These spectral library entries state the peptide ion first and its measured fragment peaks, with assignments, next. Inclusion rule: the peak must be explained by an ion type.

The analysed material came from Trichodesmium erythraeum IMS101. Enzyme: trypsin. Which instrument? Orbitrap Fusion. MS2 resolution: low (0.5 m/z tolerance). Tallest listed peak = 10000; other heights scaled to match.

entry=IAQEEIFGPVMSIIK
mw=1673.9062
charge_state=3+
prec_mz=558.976
"M/Z","height","label"
"147.17","1309","y1"
"185.15","1322","b2"
"313.21","2234","b3"
"373.27","1769","y3"
"394.22","3691","y7(2+)"
"422.73","1090","y8(2+)"
"425.17","1506","b4-NH3"
"442.16","1799","b4"
"460.28","5215","y4"
"571.25","7988","b5"
"572.24","1489","b5 M+1"
"591.33","10000","y5"
"592.34","2888","y5 M+1"
"617.44","1442","y11(2+)"
"666.28","1168","b6-H2O"
"684.36","2473","b6"
"690.37","5635","y6"
"691.43","1694","y6 M+1"
"787.44","8193","y7"
"788.48","2634","y7 M+1"
"844.50","8286","y8"
P(correct): 0.99

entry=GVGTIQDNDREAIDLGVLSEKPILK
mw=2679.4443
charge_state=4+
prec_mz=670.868
"M/Z","height","label"
"129.24","6461","a2 or y1-H2O"
"147.13","1148","y1"
"157.09","2000","b2"
"260.17","1270","y2"
"400.20","1200","a5"
"464.26","1439","y8(2+)"
"470.31","3823","y4"
"598.41","2712","y5"
"727.42","1368","y6"
"770.45","10000","b22(3+)"
"814.45","5646","y7"
"815.53","2877","y7 M+1"
"875.44","1573","y24(3+)"
"927.57","4198","y8"
"928.63","1947","y8 M+1"
"1083.61","2088","y10"
"1084.62","1245","y10 M+1"
"1311.67","1138","y12"
P(correct): 0.99